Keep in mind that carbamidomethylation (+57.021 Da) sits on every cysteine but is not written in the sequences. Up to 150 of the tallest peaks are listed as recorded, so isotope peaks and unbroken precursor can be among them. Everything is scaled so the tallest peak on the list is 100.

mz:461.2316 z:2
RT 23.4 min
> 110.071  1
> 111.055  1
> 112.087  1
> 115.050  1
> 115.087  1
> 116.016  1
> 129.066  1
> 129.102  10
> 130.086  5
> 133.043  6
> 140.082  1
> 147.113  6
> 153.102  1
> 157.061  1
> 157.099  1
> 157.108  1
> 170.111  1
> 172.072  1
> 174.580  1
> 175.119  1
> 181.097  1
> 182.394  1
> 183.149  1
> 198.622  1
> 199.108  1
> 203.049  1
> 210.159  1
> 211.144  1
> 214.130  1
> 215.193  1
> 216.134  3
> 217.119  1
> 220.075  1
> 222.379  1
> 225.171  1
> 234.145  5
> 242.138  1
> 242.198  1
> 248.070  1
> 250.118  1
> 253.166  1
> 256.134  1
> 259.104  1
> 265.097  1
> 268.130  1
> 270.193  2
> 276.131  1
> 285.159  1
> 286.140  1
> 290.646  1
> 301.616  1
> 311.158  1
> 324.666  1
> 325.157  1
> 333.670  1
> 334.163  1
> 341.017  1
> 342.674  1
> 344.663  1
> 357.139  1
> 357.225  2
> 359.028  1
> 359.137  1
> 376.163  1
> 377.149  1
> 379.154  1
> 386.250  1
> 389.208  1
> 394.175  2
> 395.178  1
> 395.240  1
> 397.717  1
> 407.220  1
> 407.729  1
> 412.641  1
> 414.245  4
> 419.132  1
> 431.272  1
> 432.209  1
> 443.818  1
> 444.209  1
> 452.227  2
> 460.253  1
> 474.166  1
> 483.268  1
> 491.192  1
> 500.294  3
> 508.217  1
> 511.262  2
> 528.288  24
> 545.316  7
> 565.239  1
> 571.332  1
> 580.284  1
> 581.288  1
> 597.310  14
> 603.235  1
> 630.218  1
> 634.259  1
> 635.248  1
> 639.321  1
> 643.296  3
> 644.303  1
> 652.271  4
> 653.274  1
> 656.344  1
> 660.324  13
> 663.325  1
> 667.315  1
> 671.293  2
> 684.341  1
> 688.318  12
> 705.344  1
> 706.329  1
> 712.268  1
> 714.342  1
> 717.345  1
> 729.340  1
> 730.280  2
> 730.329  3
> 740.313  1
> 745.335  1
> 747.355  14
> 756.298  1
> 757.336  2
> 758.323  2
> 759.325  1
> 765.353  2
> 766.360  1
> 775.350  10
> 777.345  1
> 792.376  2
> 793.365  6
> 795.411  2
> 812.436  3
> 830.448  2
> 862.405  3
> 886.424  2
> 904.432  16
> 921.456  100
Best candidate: RISGNCSK, probability 0.99
Elemental formula: C35H64N14O13S; Calculated mass: 920.4498 Da; Share of listed intensity explained: 71%; Backbone bonds with an ion: 7 of 7; Residues the ladder does not order: none
Peak annotations: 921.456 -> parent, 528.288 -> b5, 747.355 -> a7, 660.324 -> a6, 688.318 -> b6, 775.350 -> b7, 129.102 -> y1-H2O, 147.113 -> y1, 133.043 -> imm. C(cam), 234.145 -> y2, 130.086 -> y1-NH3, 414.245 -> b4, 652.271 -> y6, 500.294 -> a5, 216.134 -> y2-H2O, 452.227 -> parent-H2O^2+, 394.175 -> y3, 511.262 -> b5-NH3, 357.225 -> b3, 765.353 -> y7, 671.293 -> b6-NH3, 758.323 -> b7-NH3, 270.193 -> b2, 757.336 -> b7-H2O, 344.663 -> b6^2+, 565.239 -> y5, 377.149 -> y3-NH3, 112.087 -> imm. R-NH3, 376.163 -> y3-H2O, 635.248 -> y6-NH3, 508.217 -> y4, 259.104 -> SGN internal, 242.198 -> a2, 419.132 -> SGNC internal, 491.192 -> y4-NH3, 253.166 -> b2-NH3, 217.119 -> y2-NH3, 386.250 -> a4, 256.134 -> b5-NH3^2+, 634.259 -> y6-H2O, 395.178 -> y3 isotope, 766.360 -> y7 isotope, 198.622 -> b4-H2O^2+, 759.325 -> b7-NH3 isotope, 653.274 -> y6 isotope

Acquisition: Cleaved with trypsin. MS/MS acquired on Orbitrap Exploris 480.